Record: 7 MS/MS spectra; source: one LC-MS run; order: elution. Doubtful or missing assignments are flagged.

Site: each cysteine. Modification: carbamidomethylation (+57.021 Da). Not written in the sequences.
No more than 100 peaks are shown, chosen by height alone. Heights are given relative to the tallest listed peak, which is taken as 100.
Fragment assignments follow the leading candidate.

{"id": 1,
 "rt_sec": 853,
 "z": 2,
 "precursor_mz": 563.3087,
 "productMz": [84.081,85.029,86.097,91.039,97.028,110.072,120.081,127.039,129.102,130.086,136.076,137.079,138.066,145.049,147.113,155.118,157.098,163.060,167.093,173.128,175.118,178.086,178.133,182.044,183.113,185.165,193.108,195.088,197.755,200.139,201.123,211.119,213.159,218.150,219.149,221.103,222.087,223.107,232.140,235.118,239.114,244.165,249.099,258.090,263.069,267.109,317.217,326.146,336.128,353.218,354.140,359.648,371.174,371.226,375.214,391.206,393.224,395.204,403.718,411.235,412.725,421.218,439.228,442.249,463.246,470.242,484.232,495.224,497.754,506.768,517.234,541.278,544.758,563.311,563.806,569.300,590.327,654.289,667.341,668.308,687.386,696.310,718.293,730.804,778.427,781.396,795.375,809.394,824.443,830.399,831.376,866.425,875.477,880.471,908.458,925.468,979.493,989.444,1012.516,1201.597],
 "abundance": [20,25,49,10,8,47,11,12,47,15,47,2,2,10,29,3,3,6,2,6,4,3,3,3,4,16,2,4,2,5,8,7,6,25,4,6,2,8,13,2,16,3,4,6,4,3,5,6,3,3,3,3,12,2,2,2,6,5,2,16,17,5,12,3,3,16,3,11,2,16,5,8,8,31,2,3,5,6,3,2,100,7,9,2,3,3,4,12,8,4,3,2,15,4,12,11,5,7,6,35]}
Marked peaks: y1 +K = 147.11 | y2 +A = 218.15 | y3 +V = 317.22 | y5 +CL = 590.33 | y6 +P = 687.39 | y7 +H = 824.44 | y7++ = 412.73 | y8++ +T = 463.25 | y9 +S = 1012.52 | y9++ = 506.77 | b2 +IS = 201.12 | b4 +TH = 439.23 | b6 +PC = 696.31 | b7 +L = 809.39 | b8 +V = 908.46 | b9 +A = 979.49 | y1-H2O = 129.10 | y1-NH3 = 130.09 | y2-H2O = 200.14 | y9-H2O++ = 497.75 | b2-H2O = 183.11 | b4-H2O = 421.22 | a2 = 173.13 | a4 = 411.24 | a7 = 781.40 | a8 = 880.47 | internal LV-CO = 185.17 | internal TH-CO = 211.12 | internal LV = 213.16 | internal TH-H2O = 221.10 | internal HP = 235.12 | internal TH = 239.11 | internal PC = 258.09 | internal STH = 326.15 | internal PCL = 371.17 | internal PCLV = 470.24 | internal PCLVA = 541.28 | immonium K-NH3 = 84.08 | immonium L/I = 86.10 | immonium H = 110.07
Possible identities:
#1 ISTHPCLVAK - 99%
Taxon: Sordaria macrospora

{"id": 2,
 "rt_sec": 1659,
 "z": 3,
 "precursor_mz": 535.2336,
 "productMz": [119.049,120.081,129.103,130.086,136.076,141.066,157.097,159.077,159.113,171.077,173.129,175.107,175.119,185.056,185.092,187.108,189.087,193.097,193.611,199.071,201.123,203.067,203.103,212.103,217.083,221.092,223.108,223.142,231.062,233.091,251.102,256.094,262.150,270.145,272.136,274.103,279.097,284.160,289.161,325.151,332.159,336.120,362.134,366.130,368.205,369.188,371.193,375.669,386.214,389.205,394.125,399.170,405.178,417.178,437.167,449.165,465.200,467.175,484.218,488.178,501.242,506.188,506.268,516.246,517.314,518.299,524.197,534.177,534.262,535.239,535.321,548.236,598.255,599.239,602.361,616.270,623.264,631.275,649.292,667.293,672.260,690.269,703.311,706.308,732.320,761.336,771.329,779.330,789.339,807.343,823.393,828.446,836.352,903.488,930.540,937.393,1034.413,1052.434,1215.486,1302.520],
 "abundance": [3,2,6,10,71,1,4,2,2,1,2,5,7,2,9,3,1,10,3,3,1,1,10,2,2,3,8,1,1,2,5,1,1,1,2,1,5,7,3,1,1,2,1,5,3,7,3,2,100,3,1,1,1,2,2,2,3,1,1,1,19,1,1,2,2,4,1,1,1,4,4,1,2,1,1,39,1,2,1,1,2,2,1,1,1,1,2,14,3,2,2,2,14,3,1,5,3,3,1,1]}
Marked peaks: y1 +R = 175.12 | y2 +N = 289.16 | y3 +P = 386.21 | y3++ = 193.61 | y4 +D = 501.24 | y5 +D = 616.27 | y6 +Y = 779.33 | y7 +G = 836.35 | y8 +T = 937.39 | y9 +D = 1052.43 | y10 +Y = 1215.49 | y11 +S = 1302.52 | b2 +TT = 203.10 | b4 +VS = 389.21 | b6 +YD = 667.29 | y2-NH3 = 272.14 | y3-H2O = 368.21 | y3-NH3 = 369.19 | y4-NH3 = 484.22 | y5-H2O = 598.26 | y5-NH3 = 599.24 | y9-H2O = 1034.41 | b2-H2O = 185.09 | b3-H2O = 284.16 | b4-H2O = 371.19 | b6-H2O = 649.29 | b8-H2O = 807.34 | a2 = 175.11 | internal TG-H2O = 141.07 | internal TG = 159.08 | internal VS-CO = 159.11 | internal TV-CO = 173.13 | internal VS = 187.11 | internal DT-CO = 189.09 | internal GY-CO = 193.10 | internal DT-H2O = 199.07 | internal TV = 201.12 | internal DD-CO = 203.07 | internal PN = 212.10 | internal DT = 217.08 | internal GY = 221.09 | internal SY-CO = 223.11 | internal DD = 231.06 | internal SY-H2O = 233.09 | internal SY = 251.10 | internal DTG-H2O = 256.09 | internal DTG = 274.10 | internal YD = 279.10 | internal GYD = 336.12 | internal SYD = 366.13 | internal YDD = 394.13 | internal YDTG = 437.17 | internal VSYD = 465.20 | internal SYDT = 467.18 | immonium Y = 136.08
Possible identities:
#1 TTVSYDTGYDDPNR - 99%
Taxon: Sordaria macrospora

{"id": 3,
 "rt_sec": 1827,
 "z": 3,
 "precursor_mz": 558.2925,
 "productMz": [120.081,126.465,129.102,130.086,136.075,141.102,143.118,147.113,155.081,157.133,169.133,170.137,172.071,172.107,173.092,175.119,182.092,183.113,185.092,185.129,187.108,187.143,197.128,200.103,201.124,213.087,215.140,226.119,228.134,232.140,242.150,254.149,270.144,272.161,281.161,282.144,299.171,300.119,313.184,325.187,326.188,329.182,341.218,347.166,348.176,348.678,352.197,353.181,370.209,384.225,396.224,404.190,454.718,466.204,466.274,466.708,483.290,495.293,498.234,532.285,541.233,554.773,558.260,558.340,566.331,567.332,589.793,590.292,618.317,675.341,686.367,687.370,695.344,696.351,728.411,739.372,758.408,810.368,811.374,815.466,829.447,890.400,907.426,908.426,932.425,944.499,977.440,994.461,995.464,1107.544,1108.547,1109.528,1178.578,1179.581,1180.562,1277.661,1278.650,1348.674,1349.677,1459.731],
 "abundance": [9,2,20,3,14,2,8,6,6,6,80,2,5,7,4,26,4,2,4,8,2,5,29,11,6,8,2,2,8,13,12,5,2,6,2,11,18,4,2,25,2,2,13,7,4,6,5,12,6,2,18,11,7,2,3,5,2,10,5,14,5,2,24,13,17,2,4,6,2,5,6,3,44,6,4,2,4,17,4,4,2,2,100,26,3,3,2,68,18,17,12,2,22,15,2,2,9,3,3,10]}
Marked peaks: y1 +R = 175.12 | y3 +ND = 404.19 | y4 +K = 532.29 | y5 +Y = 695.34 | y5++ = 348.18 | y6 +D = 810.37 | y7 +P = 907.43 | y8 +S = 994.46 | y9 +L = 1107.54 | y10 +A = 1178.58 | y10++ = 589.79 | y11 +V = 1277.66 | y12 +A = 1348.67 | b2 +PV = 197.13 | b3 +Q = 325.19 | b4 +A = 396.22 | b5 +V = 495.29 | b6 +A = 566.33 | y7-NH3 = 890.40 | y8-NH3 = 977.44 | y13-NH3 = 1459.73 | a2 = 169.13 | internal AL-CO = 157.13 | internal QA-CO = 172.11 | internal LS-H2O = 183.11 | internal SP = 185.09 | internal AL = 185.13 | internal QA = 200.10 | internal LS = 201.12 | internal PD = 213.09 | internal VQ = 228.13 | internal AVA = 242.15 | internal ALS-H2O = 254.15 | internal ALS = 272.16 | internal VQA = 299.17 | internal SPD = 300.12 | internal QAVA = 370.21 | immonium Y = 136.08 | a2 M+1 = 170.14 | b3 M+1 = 326.19 | b6 M+1 = 567.33 | y5 M+1 = 696.35 | y6 M+1 = 811.37 | y7 M+1 = 908.43 | y8 M+1 = 995.46 | y9 M+1 = 1108.55 | y10 M+1 = 1179.58 | y12 M+1 = 1349.68
Possible identities:
#1 PVQAVALSPDYKNDR - 99%
Taxon: Sordaria macrospora

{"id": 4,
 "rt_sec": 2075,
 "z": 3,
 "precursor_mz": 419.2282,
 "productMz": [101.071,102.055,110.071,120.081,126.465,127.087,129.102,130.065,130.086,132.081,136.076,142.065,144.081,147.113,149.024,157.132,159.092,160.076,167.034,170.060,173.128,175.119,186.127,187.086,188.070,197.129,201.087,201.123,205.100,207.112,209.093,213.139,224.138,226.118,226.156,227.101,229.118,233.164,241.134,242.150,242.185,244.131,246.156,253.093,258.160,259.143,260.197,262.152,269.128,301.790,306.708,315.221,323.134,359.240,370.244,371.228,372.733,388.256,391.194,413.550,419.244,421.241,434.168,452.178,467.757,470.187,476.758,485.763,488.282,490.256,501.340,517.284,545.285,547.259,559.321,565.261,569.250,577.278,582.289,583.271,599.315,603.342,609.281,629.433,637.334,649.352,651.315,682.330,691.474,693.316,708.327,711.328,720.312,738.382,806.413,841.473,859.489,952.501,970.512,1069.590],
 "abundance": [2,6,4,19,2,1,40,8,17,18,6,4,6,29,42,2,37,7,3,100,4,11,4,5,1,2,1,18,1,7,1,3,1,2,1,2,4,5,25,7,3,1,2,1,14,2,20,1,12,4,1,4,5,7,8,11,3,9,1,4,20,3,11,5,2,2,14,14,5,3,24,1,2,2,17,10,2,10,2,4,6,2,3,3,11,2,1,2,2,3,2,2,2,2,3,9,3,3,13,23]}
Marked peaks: y1 +K = 147.11 | y2 +L = 260.20 | y3 +Q = 388.26 | y4 +L = 501.34 | y5 +K = 629.43 | y5++ = 315.22 | y6++ +D = 372.73 | y7 +D(-18.01) = 841.47 | y7++ = 421.24 | y8 +E = 970.51 | y8++ = 485.76 | y9 +V = 1069.59 | y1-H2O = 129.10 | y1-NH3 = 130.09 | y2-H2O = 242.19 | y3-H2O = 370.24 | y3-NH3 = 371.23 | y5-NH3++ = 306.71 | y8-H2O = 952.50 | y8-H2O++ = 476.76 | a2 = 258.16 | precursor-NH3+++ = 413.55 | internal ED(-18.01)DK = 470.19 | immonium Q = 101.07 | immonium E = 102.06 | immonium W = 159.09
Possible identities:
#1 WVED(-18.01)DKLQLK - 75%
#2 WVEDD(-18.01)KLQLK - 10%
Taxon: Sordaria macrospora

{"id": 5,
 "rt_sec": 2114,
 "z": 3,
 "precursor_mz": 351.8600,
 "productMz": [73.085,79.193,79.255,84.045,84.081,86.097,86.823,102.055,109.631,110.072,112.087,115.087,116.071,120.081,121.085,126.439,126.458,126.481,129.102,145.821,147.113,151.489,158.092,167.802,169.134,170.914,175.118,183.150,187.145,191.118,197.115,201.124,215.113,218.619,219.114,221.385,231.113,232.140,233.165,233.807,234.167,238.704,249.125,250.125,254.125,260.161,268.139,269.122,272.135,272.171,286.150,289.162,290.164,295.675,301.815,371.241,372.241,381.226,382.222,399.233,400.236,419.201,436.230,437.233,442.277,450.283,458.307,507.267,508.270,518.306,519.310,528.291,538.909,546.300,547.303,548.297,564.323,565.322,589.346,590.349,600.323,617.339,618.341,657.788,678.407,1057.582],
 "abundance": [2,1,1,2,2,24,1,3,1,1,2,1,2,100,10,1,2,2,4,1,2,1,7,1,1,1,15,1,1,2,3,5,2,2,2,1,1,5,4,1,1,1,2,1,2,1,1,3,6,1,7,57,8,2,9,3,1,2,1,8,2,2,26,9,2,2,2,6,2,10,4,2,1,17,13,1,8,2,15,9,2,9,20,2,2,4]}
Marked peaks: y1 +R = 175.12 | y2 +G = 232.14 | y3 +G = 289.16 | y4 +F = 436.23 | y4++ = 218.62 | y5 +A = 507.27 | b2 +ER = 286.15 | b3 +L = 399.23 | b4 +F = 546.30 | b5 +A = 617.34 | y1-NH3 = 158.09 | y2-NH3 = 215.11 | y3-NH3 = 272.14 | y4-NH3 = 419.20 | b2-H2O = 268.14 | b2-NH3 = 269.12 | b3-H2O = 381.23 | b3-H2O++ = 191.12 | b4-H2O = 528.29 | a1 = 102.06 | a3 = 371.24 | a4 = 518.31 | a5 = 589.35 | internal FA = 219.11 | immonium E-H2O = 84.05 | immonium L/I = 86.10 | immonium R-NH3 = 112.09 | immonium F = 120.08 | immonium F M+1 = 121.09 | y3 M+1 = 290.16 | a3 M+1 = 372.24 | b3 M+1 = 400.24 | y4 M+1 = 437.23 | y5 M+1 = 508.27 | a4 M+1 = 519.31 | b4 M+1 = 547.30 | a5 M+1 = 590.35 | b5 M+1 = 618.34
Possible identities:
#1 ERLFAFGGR via the M+1 peak - 99%
Taxon: Sordaria macrospora

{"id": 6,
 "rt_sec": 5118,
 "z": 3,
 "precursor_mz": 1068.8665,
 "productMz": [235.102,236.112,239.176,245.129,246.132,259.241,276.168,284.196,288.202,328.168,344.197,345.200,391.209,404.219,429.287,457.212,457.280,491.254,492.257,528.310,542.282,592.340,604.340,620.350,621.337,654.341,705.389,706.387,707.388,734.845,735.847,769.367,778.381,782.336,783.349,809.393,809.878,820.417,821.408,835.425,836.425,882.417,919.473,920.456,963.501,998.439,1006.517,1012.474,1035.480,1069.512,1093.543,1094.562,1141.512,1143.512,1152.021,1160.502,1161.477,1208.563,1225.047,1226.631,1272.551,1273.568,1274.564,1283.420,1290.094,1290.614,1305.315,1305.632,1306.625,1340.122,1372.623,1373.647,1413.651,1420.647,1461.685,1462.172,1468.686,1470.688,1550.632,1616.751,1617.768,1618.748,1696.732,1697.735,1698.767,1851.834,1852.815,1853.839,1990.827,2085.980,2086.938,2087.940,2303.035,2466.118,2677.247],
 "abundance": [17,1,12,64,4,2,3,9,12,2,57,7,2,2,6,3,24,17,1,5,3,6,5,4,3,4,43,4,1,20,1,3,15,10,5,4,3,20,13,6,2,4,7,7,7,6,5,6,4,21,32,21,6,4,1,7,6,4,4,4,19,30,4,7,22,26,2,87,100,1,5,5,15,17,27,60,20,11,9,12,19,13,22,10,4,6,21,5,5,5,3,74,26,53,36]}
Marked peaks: y2 +TR = 276.17 | y3 +Q = 404.22 | y4 +S = 491.25 | y5 +L = 604.34 | y6 +T = 705.39 | y7 +D = 820.42 | y8 +V = 919.47 | y9 +S = 1006.52 | y10 +S = 1093.54 | y11 +D = 1208.56 | y12 +P = 1305.63 | y13 +D = 1420.65 | y15 +FE = 1696.73 | y17 +GV = 1852.82 | y19 +PH = 2086.94 | y24 = 2677.25 | b3 +LAV = 284.20 | b5 +PF = 528.31 | y6-H2O++ = 344.20 | y19-NH3++ = 1035.48 | internal PHGV = 391.21 | internal PFVL = 457.28 | y4 M+1 = 492.26 | y6 M+1 = 706.39 | y6 M+2 = 707.39 | y12 M+1 = 1306.63 | y15 M+1 = 1697.74
Possible identities:
#1 LAVPFVLYSQPHGVFEDPDSSVDTLSQTR - 99%
Taxon: Sordaria macrospora

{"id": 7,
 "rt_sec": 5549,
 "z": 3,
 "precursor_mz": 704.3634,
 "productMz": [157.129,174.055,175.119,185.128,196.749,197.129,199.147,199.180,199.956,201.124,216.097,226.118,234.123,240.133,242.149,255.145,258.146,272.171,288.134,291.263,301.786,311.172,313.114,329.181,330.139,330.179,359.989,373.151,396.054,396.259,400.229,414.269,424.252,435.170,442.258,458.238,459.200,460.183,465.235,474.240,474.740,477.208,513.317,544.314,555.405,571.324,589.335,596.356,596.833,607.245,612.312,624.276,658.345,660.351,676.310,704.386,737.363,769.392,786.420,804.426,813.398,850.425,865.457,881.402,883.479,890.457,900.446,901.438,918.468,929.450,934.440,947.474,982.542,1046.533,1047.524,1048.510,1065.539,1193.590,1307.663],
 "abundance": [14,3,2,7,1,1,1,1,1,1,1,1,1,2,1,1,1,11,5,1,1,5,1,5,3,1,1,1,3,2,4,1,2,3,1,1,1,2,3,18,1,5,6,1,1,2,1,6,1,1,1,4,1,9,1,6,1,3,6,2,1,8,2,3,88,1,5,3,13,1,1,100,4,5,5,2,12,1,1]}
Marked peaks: y1 +R = 175.12 | y2 +P = 272.17 | y3 +Q = 400.23 | y4 +L = 513.32 | y5 +M(+15.99) = 660.35 | y6 +W(+3.99) = 850.43 | y7 +P = 947.47 | y7++ = 474.24 | y8 +V = 1046.53 | y10 +NF = 1307.66 | b2 +AL = 185.13 | b3 +G = 242.15 | b4 +S = 329.18 | b5 +I = 442.26 | b6 +F = 589.34 | b8 +SQ = 804.43 | b9 +N = 918.47 | b10 +F = 1065.54 | y2-NH3 = 255.15 | y7-CH4SO = 883.48 | y8-CH4SO = 982.54 | b4-H2O = 311.17 | b5-H2O = 424.25 | b6-H2O = 571.32 | b7-H2O = 658.35 | b8-H2O = 786.42 | b9-H2O = 900.45 | b10-NH3 = 1048.51 | a5 = 414.27 | internal VP = 197.13 | internal SI = 201.12 | internal SQ = 216.10 | internal QP = 226.12 | internal LGS-H2O = 240.13 | internal LGS = 258.15 | internal PW(+3.99) = 288.13 | internal SQN = 330.14 | internal PW(+3.99)M(+15.99) = 435.17 | internal NFVP = 458.24 | internal FSQN = 477.21 | internal PW(+3.99)M(+15.99)LQ = 676.31 | y7++ M+1 = 474.74
Possible identities:
#1 ALGSIFSQNFVPW(+3.99)M(+15.99)LQPR - 90%
Taxon: Sordaria macrospora

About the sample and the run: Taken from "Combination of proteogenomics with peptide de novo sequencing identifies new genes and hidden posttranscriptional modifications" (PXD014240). Sample organism: Sordaria macrospora. Experimental condition: strain: R19027 (wild type); genotype: wild type; genome: PRJNA391581; material: mycelium; time: 7 days; medium: BMM liquid medium; method: trypsin digestion, pH 8. Enzymatic digestion was performed using trypsin.